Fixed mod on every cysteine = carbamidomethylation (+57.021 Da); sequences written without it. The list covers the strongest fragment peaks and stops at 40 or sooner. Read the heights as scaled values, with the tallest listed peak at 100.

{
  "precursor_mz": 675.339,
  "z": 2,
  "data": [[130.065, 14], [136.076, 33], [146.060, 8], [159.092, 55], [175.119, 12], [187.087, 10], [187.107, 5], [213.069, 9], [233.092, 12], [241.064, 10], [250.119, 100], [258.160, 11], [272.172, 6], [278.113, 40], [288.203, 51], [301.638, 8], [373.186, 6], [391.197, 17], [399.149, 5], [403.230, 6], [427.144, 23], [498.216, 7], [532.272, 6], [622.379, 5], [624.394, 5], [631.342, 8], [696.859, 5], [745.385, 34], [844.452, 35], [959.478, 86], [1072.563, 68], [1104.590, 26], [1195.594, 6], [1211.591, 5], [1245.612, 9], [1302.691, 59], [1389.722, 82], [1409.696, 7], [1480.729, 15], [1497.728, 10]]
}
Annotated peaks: 175.12 y1, 288.20 y2, 403.23 y3, 532.27 y4, 631.34 y5, 745.39 y6, 844.45 y7, 959.48 y8, 1072.56 y9, 278.11 b2, 391.20 b3, 373.19 b3-H2O, 250.12 a2, 136.08 imm(Y)
Hits:
#1 NYIDVNVEDIR	almost certain, 99%
Mods: none
Explained intensity: 55%
Backbone bonds with an ion: 9 of 10
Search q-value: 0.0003
Order taken from the database: N1-Y2

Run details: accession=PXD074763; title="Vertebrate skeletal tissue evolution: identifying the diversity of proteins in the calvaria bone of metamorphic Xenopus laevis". Sampled organism(s): Xenopus laevis. Conditions of this sample: material: calvaria bone (frontoparietal); time: stage NF60 (metamorphic tadpole). The protein sample was treated with trypsin for digestion. Data were collected on Q Exactive HF-X. These are deconvoluted peaks, so an ion of higher charge, the precursor included, can appear at its 1+ m/z.